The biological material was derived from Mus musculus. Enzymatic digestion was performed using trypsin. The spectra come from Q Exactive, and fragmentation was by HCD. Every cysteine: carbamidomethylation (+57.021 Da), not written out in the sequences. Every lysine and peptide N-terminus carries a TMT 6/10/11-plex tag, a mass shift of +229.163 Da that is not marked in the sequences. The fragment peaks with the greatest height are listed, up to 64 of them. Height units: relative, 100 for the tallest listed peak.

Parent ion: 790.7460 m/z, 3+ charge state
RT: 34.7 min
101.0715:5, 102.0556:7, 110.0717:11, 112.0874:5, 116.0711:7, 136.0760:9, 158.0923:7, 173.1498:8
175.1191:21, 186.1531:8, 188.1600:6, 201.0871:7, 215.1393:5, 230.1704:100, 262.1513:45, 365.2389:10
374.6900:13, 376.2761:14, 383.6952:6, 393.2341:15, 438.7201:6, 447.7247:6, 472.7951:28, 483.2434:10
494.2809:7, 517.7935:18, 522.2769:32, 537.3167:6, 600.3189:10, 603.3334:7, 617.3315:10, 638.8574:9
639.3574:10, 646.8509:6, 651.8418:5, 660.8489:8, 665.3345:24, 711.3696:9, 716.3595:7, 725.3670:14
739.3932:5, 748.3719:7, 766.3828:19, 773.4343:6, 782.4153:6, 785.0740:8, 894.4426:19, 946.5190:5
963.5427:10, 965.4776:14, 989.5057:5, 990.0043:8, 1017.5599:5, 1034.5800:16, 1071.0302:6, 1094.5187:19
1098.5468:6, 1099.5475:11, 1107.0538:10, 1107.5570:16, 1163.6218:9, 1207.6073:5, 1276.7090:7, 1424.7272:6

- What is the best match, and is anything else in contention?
  YEE[Methyl]TQAELEASQKESR
Est. probability: 90%

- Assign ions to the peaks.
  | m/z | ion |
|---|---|
| 101.0715 | Q immonium |
| 102.0556 | E immonium |
| 112.0874 | R-17 immonium |
| 136.0760 | Y immonium |
| 158.0923 | y1-17 |
| 175.1191 | y1 |
| 201.0871 | AE internal |
| 230.1704 | cleaved tag |
| 262.1513 | y2 |
| 365.2389 | a1 |
| 393.2341 | b1 |
| 494.2809 | a2 |
| 517.7935 | y7^2 |
| 522.2769 | b2 |
| 638.8574 | y9^2 |
| 639.3574 | y9^2 iso1 |
| 665.3345 | b3 |
| 748.3719 | b4-18 |
| 766.3828 | b4 |
| 785.0740 | precursor-17^3 |
| 894.4426 | b5 |
| 946.5190 | y6-17 |
| 963.5427 | y6 |
| 965.4776 | b6 |
| 989.5057 | y15^2 |
| 990.0043 | y15^2 iso1 |
| 1017.5599 | y7-17 |
| 1034.5800 | y7 |
| 1094.5187 | b7 |
| 1163.6218 | y8 |
| 1207.6073 | b8 |
| 1276.7090 | y9 |

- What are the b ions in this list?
  b1, b2, b3, b4, b5, b6, b7 and b8.

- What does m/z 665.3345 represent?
  The peak at m/z 665.3345 belongs to b3, i.e. the first 3 residues (YEE), charge 1+.

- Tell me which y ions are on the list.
  y1, y2, y6, y7, y8, y9 and y15.

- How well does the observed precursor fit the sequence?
  We calculate m/z 790.7445, so the error is +1.9 ppm.